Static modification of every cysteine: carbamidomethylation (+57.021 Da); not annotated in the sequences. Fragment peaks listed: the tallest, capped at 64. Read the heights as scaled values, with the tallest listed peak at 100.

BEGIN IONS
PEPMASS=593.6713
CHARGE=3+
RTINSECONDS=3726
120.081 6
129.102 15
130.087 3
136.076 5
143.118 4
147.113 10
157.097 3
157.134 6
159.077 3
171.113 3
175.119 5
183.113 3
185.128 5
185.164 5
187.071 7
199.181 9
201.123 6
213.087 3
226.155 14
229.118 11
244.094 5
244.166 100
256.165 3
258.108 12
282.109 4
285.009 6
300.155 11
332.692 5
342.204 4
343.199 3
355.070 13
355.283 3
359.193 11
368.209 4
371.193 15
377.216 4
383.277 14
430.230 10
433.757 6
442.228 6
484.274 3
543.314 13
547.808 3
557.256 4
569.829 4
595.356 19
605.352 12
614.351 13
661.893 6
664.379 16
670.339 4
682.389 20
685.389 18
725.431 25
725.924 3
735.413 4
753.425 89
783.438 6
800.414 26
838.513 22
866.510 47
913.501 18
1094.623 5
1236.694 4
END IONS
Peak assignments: 147.11 (y1), 244.17 (y2), 359.19 (y3), 430.23 (y4), 543.31 (y5), 614.35 (y6), 685.39 (y7), 343.20 (y7^2+), 800.41 (y8), 913.50 (y9), 383.28 (b3), 595.36 (b5), 682.39 (b6), 753.43 (b7), 377.22 (b7^2+), 866.51 (b8), 433.76 (b8^2+), 1094.62 (b10), 1236.69 (b12), 129.10 (y1-18), 130.09 (y1-17), 226.16 (y2-18), 664.38 (b6-18), 332.69 (b6-18^2+), 735.41 (b7-18), 368.21 (b7-18^2+), 355.28 (a3), 725.43 (a7), 838.51 (a8), 157.13 (int AI-28), 159.08 (int SA), 185.13 (int AI), 187.07 (int DA), 201.12 (int ID-28), 213.09 (int PD), 229.12 (int ID), 256.17 (int AAI), 258.11 (int DAA), 300.16 (int IDA), 342.20 (int IID), 371.19 (int IDAA)
Rank 1: RILPDSAIIDAAIADPK
Estimated confidence: 99%
Modified residues: none; Formula: C79H135N21O25; Error: -1.0 ppm; Matched intensity: 84%; Bonds covered: 13 of 16; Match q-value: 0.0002; From protein: Ribonuclease D (rnd, A0A2I7WAF3); Observed mass: 1777.992 Da; Stretches of unproven order: R1-L3, P4-D5

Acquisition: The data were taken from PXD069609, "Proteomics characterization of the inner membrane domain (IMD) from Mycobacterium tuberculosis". Species: Mycobacterium tuberculosis TBR27. Experimental condition: material: inner membrane domain fraction; medium: Middlebrook 7H9 with OADC. Peptides were produced with trypsin as the protease. Analysis was carried out on Q Exactive.